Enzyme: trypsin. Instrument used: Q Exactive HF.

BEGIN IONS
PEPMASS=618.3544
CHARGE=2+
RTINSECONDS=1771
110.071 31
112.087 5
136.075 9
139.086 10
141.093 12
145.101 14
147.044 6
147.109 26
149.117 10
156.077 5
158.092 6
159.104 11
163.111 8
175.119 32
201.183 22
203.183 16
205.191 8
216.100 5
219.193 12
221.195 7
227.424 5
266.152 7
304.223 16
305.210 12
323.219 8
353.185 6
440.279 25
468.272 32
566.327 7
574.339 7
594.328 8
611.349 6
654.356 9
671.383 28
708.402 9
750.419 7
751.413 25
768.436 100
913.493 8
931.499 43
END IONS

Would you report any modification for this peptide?
Yes. Present: an iTRAQ 8-plex tag on the N-terminus.

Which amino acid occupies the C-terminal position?
That is arginine (R).

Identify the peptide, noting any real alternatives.
1. [iTRAQ8plex]-YPPASQLR [0.95]

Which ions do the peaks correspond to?
imm. R-NH3 (112.087), imm. Y (136.075), y1-NH3 (158.092), y1 (175.119), int. PPA (266.152), a1 (440.279), b1 (468.272), int. PPASQL (594.328), y6-NH3 (654.356), y6 (671.383), y7-H2O (750.419), y7-NH3 (751.413), y7 (768.436)

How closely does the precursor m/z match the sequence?
The mass error is -2.8 ppm, as the calculated m/z is 618.3561.

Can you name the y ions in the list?
y1, y6 and y7.

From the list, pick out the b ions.
b1.

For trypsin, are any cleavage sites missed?
Zero.